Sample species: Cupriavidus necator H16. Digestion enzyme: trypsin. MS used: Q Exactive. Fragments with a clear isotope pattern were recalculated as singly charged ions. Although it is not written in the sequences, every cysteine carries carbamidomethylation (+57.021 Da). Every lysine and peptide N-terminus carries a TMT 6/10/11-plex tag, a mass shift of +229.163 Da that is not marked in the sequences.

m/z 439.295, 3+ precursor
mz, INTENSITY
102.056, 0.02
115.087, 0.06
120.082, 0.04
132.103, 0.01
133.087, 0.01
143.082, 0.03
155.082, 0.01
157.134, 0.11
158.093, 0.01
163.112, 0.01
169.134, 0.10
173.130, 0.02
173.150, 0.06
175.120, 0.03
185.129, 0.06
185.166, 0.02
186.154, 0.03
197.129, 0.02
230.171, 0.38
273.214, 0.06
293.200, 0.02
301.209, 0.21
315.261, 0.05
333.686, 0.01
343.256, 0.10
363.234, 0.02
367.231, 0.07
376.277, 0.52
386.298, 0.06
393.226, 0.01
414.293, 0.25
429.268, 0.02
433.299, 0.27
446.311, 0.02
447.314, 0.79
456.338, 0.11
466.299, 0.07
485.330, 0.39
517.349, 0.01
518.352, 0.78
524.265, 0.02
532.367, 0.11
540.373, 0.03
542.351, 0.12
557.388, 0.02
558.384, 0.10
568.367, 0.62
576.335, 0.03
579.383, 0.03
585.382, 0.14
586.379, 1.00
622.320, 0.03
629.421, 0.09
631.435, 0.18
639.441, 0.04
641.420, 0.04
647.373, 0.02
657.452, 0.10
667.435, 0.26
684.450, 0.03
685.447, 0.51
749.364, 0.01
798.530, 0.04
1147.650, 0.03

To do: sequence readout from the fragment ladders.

A neutral mass of 1314.863 Da follows from the precursor at m/z 439.295 with charge 3+.

y series read C-terminus first; origin at water plus a proton (19.018):
y1 376.277: +357.259 = K(+229.16)
y2 447.314: +71.037 = A
y3 518.352: +71.038 = A
y4 631.435: +113.083 = L/I
End of the y ladder to MH+: 684.44 = residues left unassigned

The b series is read from the N-terminus and starts from a proton (1.007):
b1 301.209: +300.202 = A with the terminal +229.16
b2 414.293: +113.084 = L/I
b3 485.330: +71.037 = A
b4 586.379: +101.049 = T
b5 685.447: +99.068 = V
b6 798.530: +113.083 = L/I
Mass difference, last b ion to MH+ minus H2O: 499.33 = residues left unassigned

Record: peptide AIATVLAAK, matched; mass 1314.864 Da, calculated. The masses do not tell L from I, so that choice is not read from the ladders.

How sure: confident, 99%
Fragment annotation:
586.38: b4
447.31: y2
518.35: y3
568.37: b4-H2O
376.28: y1
685.45: b5
485.33: b3
230.17: cleaved tag
667.44: b5-H2O
414.29: b2
301.21: b1
631.44: y4
157.13: int(IA-CO)
657.45: a5
558.38: a4
185.13: int(IA)
273.21: a1
386.30: a2
115.09: int(AA-CO)
798.53: b6
143.08: int(AA)